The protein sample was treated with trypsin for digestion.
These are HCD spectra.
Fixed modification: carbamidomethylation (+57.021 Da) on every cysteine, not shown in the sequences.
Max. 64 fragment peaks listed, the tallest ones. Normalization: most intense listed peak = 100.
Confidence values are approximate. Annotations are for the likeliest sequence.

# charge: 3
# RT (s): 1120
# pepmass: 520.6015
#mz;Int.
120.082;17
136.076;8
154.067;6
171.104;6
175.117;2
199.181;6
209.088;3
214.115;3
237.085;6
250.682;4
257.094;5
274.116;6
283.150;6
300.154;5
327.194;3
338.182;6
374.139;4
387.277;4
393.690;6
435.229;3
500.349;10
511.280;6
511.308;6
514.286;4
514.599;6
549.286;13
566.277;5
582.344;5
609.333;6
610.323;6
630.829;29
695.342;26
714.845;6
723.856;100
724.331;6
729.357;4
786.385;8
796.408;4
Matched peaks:
y1 175.117
y3 387.277
y4 500.349
y4²⁺ 250.682
y9²⁺ 549.286
y10²⁺ 630.829
y11²⁺ 695.342
y12²⁺ 723.856
b3 300.154
y12-H2O²⁺ 714.845
p-H2O³⁺ 514.599
immonium F 120.082
immonium Y 136.076
Proposed peptides:
1. LGEYGFQNELIVR, carrying a sodium ion in place of a proton (+21.982 Da) at an undetermined site [90%]
Precursor neutral mass: 1558.783 Da